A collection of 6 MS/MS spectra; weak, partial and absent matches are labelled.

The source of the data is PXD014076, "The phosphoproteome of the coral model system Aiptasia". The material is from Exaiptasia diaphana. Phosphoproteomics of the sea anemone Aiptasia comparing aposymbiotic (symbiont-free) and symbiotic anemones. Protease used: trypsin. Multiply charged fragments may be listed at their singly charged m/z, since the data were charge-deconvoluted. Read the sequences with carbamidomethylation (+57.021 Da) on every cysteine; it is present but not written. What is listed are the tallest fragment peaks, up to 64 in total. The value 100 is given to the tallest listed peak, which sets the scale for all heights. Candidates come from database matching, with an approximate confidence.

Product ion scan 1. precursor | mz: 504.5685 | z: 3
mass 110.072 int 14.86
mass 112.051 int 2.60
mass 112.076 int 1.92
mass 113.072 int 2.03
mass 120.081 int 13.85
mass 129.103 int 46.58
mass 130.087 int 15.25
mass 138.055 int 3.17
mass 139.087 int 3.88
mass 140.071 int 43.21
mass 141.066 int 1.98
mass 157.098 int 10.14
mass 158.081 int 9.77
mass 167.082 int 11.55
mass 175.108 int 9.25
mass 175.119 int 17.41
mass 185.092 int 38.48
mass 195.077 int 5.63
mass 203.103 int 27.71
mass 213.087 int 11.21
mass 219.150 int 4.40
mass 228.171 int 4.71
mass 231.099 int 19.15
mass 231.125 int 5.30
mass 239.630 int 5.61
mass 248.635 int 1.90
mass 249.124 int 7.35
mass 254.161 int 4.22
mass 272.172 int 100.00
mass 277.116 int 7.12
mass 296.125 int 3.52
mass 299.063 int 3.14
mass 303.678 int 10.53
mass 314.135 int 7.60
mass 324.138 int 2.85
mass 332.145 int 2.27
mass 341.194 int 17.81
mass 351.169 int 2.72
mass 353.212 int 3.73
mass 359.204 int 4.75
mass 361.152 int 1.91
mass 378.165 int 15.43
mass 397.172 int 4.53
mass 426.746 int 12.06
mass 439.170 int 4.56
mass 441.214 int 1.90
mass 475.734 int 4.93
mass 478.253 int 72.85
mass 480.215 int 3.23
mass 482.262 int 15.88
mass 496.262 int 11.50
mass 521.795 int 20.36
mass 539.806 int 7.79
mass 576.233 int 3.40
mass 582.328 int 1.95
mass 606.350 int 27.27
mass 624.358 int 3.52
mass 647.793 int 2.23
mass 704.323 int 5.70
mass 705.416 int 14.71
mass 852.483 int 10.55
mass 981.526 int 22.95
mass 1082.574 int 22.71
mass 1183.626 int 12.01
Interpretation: ETTTEFVKHS[Phospho]PR
Confidence: 0.99
Other contenders: n/a
Modified residues: phosphorylation on S10
Precursor neutral mass: 1510.684 Da
Labelled peaks: 175.119 -> y1+ +R; 272.172 -> y2+ +P; 439.170 -> y3+ +S[Phospho]; 576.233 -> y4+ +H; 704.323 -> y5+ +K; 475.734 -> y7++ +FV; 231.099 -> b2+ +ET; 332.145 -> b3+ +T; 254.161 -> y2-H2O+; 341.194 -> y3-H3PO4+; 478.253 -> y4-H3PO4+; 239.630 -> y4-H3PO4++; 606.350 -> y5-H3PO4+; 303.678 -> y5-H3PO4++; 705.416 -> y6-H3PO4+; 353.212 -> y6-H3PO4++; 852.483 -> y7-H3PO4+; 426.746 -> y7-H3PO4++; 981.526 -> y8-H3PO4+; 1082.574 -> y9-H3PO4+; 1183.626 -> y10-H3PO4+; 213.087 -> b2-H2O+; 314.135 -> b3-H2O+; 203.103 -> a2+; 228.171 -> internal-VK; 249.124 -> internal-EF-CO; 277.116 -> internal-EF; 378.165 -> internal-TEF; 110.072 -> imm H; 120.081 -> imm F

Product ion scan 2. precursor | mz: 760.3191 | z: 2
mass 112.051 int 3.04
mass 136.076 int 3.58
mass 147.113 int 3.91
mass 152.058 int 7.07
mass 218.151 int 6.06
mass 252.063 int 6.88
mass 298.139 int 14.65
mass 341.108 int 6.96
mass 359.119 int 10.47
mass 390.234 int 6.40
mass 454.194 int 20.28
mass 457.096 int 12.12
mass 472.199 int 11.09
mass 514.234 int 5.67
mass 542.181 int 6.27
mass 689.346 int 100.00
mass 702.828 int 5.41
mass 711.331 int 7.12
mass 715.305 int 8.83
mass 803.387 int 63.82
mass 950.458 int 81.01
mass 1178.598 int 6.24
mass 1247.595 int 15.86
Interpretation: SSS[Phospho]DLFNPSDATAK
Confidence: 0.75
Other contenders: SS[Phospho]SDLFNPSDATAK (0.15); S[Phospho]SSDLFNPSDATAK (0.10)
Precursor neutral mass: 1518.624 Da
Labelled peaks, taking the likeliest candidate: 147.113 -> y1+ +K; 218.151 -> y2+ +A; 390.234 -> y4+ +AT; 689.346 -> y7+ +PSD; 803.387 -> y8+ +N; 950.458 -> y9+ +F; 457.096 -> b4+; 1247.595 -> y12-H3PO4+; 359.119 -> b4-H3PO4+; 472.199 -> b5-H3PO4+; 711.331 -> prec-H3PO4++

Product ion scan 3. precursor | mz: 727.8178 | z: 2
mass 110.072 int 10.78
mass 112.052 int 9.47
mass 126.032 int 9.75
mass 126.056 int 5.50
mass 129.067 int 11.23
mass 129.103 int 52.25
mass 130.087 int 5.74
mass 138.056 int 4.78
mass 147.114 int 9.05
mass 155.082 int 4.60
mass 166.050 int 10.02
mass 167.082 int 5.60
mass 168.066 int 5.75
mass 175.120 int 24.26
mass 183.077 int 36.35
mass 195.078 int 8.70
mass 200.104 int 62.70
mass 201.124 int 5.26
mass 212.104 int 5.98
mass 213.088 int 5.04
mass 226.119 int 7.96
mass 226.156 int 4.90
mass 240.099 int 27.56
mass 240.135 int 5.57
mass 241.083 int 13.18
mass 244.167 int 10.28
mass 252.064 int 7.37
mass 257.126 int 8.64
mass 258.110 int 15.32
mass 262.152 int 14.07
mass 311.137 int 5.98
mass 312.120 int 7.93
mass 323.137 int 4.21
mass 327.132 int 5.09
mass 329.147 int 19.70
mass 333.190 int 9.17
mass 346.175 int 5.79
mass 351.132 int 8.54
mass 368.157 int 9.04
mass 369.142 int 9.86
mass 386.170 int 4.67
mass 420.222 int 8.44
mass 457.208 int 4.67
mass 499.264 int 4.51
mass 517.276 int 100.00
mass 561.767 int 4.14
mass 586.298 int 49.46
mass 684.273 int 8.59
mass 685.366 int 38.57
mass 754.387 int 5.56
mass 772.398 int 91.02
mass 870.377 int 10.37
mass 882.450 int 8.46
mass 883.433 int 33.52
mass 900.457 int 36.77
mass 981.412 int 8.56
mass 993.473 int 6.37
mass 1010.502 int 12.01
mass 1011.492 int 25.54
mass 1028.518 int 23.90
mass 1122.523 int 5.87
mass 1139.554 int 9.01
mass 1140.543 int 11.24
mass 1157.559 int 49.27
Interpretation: AQEQQSVS[Phospho]PSASR
Confidence: 0.99
Other contenders: n/a
Modified residues: phosphorylation on S8
Precursor neutral mass: 1453.621 Da
Labelled peaks: 175.120 -> y1+ +R; 262.152 -> y2+ +S; 333.190 -> y3+ +A; 420.222 -> y4+ +S; 517.276 -> y5+ +P; 684.273 -> y6+ +S[Phospho]; 870.377 -> y8+ +SV; 200.104 -> b2+ +AQ; 329.147 -> b3+ +E; 457.208 -> b4+ +Q; 499.264 -> y5-H2O+; 586.298 -> y6-H3PO4+; 685.366 -> y7-H3PO4+; 772.398 -> y8-H3PO4+; 900.457 -> y9-H3PO4+; 981.412 -> y9-NH3+; 1028.518 -> y10-H3PO4+; 1157.559 -> y11-H3PO4+; 183.077 -> b2-NH3+; 311.137 -> b3-H2O+; 312.120 -> b3-NH3+; 240.099 -> internal-QE-H2O; 257.126 -> internal-QQ; 258.110 -> internal-QE; 368.157 -> internal-QEQ-H2O; 386.170 -> internal-QEQ

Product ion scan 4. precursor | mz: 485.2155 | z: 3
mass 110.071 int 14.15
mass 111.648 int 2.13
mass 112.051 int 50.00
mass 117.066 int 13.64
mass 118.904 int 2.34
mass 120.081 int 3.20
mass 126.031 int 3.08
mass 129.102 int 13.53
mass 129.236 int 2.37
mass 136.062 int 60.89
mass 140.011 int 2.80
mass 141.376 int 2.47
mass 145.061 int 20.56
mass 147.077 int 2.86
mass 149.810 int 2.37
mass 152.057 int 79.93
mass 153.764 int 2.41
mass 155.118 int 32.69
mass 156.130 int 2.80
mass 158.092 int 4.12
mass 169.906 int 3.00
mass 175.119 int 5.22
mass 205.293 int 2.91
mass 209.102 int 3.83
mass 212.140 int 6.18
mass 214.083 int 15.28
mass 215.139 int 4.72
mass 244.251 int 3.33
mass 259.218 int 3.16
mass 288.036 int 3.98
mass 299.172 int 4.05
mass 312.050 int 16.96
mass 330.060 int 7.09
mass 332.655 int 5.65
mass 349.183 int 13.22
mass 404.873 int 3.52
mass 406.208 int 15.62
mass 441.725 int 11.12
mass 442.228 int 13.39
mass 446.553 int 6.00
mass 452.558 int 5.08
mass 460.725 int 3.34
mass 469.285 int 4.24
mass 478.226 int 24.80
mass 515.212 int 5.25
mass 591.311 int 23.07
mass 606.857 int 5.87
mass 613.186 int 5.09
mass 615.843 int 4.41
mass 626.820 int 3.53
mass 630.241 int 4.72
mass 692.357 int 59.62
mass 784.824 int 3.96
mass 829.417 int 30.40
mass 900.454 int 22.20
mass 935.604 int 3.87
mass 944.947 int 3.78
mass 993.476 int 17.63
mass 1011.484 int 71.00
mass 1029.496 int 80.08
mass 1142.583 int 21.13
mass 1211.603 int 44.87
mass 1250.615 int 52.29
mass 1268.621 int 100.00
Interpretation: SGS[Phospho]IEAHTLESSR
Confidence: 0.85
Other contenders: S[Phospho]GSIEAHTLESSR (0.10)
Modified residues: phosphorylation on S3
Precursor neutral mass: 1452.625 Da
Labelled peaks, taking the likeliest candidate: 175.119 -> y1+ +R; 349.183 -> y3+ +SS; 478.226 -> y4+ +E; 591.311 -> y5+ +L; 692.357 -> y6+ +T; 829.417 -> y7+ +H; 900.454 -> y8+ +A; 1029.496 -> y9+ +E; 1142.583 -> y10+ +I; 145.061 -> b2+ +SG; 158.092 -> y1-NH3+; 406.208 -> y7-H2O++; 441.725 -> y8-H2O++; 1011.484 -> y9-H2O+; 1211.603 -> y11-H3PO4+; 1268.621 -> y12-H3PO4+; 214.083 -> b3-H3PO4+; 332.655 -> b7-H3PO4++; 117.066 -> a2+; 452.558 -> prec-H3PO4+++; 209.102 -> internal-AH; 215.139 -> internal-TL; 110.071 -> imm H

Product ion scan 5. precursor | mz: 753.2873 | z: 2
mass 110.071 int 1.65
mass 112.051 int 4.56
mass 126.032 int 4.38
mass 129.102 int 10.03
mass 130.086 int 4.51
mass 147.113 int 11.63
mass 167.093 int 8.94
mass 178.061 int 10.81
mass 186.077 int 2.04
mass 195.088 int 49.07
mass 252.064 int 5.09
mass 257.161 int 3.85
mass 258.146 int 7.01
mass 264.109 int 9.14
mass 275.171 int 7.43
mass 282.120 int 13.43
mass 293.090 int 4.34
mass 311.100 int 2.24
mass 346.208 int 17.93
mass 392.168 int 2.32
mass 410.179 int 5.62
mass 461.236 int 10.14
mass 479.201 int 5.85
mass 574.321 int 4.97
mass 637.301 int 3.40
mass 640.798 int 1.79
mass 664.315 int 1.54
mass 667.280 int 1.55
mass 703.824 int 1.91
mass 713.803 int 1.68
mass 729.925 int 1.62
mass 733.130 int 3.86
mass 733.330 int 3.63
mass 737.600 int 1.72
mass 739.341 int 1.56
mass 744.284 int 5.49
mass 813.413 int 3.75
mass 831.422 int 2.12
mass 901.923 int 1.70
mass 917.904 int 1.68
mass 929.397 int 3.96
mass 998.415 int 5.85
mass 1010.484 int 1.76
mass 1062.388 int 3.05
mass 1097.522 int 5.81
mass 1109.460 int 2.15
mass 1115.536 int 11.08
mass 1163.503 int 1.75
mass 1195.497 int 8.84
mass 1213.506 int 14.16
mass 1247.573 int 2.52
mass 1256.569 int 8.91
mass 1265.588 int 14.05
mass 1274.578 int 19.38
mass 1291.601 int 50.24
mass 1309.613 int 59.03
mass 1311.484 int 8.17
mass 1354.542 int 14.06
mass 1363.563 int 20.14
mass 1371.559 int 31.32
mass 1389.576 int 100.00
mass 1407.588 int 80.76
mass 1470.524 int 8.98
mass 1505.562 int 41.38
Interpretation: GHSQS[Phospho]STS[Phospho]LDAQK
Confidence: 0.90
Other contenders: GHSQS[Phospho]S[Phospho]TSLDAQK (0.05)
Modified residues: phosphorylation on S5 and phosphorylation on S8
Precursor neutral mass: 1504.560 Da
Labelled peaks, taking the likeliest candidate: 147.113 -> y1+ +K; 275.171 -> y2+ +Q; 346.208 -> y3+ +A; 461.236 -> y4+ +D; 574.321 -> y5+ +L; 929.397 -> y8+ +STS[Phospho]; 1311.484 -> y11+ +SQS[Phospho]; 195.088 -> b2+ +GH; 282.120 -> b3+ +S; 410.179 -> b4+ +Q; 129.102 -> y1-H2O+; 130.086 -> y1-NH3+; 257.161 -> y2-H2O+; 258.146 -> y2-NH3+; 831.422 -> y8-H3PO4+; 998.415 -> y9-H3PO4+; 1213.506 -> y11-H3PO4+; 264.109 -> b3-H2O+; 392.168 -> b4-H2O+; 479.201 -> b5-H3PO4+; 667.280 -> b7-H3PO4+; 1062.388 -> b10-H3PO4+; 167.093 -> a2+; 744.284 -> prec-H2O++; 1505.562 -> prec+; 110.071 -> imm H

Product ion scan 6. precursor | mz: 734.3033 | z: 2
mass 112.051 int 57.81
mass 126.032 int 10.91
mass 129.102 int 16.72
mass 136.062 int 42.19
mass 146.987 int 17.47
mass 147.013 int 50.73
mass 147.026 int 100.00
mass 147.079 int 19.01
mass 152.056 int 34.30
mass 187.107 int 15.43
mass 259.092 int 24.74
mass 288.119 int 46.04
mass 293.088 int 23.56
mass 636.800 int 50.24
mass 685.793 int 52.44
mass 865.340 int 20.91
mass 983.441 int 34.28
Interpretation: TGEVDTSTS[Phospho]FTSR
Confidence: 0.25
Other contenders: TGEVDTSTSFTS[Phospho]R (0.25); TGEVDTS[Phospho]TSFTSR (0.20); TGEVDTSTSFT[Phospho]SR (0.10)
Precursor neutral mass: 1466.592 Da
Labelled peaks, taking the likeliest candidate: 865.340 -> y7+; 288.119 -> b3+ +TGE; 983.441 -> y9-H3PO4+